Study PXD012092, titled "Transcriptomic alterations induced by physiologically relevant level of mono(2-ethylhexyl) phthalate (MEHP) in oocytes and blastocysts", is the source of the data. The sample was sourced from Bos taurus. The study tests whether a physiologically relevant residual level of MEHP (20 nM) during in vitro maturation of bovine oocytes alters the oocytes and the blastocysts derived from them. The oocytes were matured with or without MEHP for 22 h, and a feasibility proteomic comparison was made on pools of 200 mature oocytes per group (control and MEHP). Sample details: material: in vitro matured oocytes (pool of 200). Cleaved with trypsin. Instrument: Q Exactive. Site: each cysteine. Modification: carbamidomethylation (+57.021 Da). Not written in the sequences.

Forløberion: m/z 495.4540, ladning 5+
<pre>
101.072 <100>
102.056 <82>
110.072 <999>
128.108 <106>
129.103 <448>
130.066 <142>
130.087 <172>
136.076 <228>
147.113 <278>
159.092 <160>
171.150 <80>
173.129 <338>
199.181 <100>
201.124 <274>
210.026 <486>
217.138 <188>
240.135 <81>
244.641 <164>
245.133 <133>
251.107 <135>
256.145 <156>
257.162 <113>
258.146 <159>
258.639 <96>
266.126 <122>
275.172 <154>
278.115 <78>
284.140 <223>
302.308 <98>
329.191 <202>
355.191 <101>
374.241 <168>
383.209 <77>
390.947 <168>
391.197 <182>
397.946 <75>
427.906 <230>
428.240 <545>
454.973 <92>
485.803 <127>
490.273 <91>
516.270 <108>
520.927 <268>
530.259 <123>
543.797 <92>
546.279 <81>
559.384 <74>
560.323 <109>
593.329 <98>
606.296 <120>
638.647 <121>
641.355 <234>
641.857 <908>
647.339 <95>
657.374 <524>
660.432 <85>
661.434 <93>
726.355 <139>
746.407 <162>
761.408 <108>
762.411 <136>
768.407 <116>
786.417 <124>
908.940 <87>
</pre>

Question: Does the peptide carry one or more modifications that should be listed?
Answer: No modification to report.

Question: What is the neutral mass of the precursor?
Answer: The m/z less the proton mass (1.00728), all multiplied by 5, is 2472.234 Da.

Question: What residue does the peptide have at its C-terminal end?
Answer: Lysine (K).

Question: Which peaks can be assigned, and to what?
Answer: y1 147.113, y2 275.172, y3 374.241, y4 560.323, y5 657.374, y5^2 329.191, y6 786.417, b2 266.126, b4 516.270, b4^2 258.639, b9^2 546.279, b12^2 726.355, b13^3 530.259, b15^2 908.940, b15^3 606.296, b16^3 638.647, y1-18 129.103, y1-17 130.087, y2-18 257.162, y2-17 258.146, y6-18 768.407, int. PWV 383.209, Imm-Q 101.072, Imm-E 102.056, Imm-H 110.072, Imm-W 159.092

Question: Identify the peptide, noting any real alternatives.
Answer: HQLHLTHSHLSCHVEPWVQK
Confidence: secure, 99%
Other contenders: none in contention

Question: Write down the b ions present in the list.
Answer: b2, b4, b9, b12, b13, b15 and b16.

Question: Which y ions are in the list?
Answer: y1, y2, y3, y4, y5 and y6.

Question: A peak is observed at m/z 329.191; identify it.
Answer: The ion y5^2 gives the peak at m/z 329.191; it corresponds to the last 5 residues (PWVQK), charge 2+.

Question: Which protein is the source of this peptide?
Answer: Bone morphogenetic protein 15 (BMP15, Q6PX77), residues 139 to 158; it is shared, with other genes numbering 1.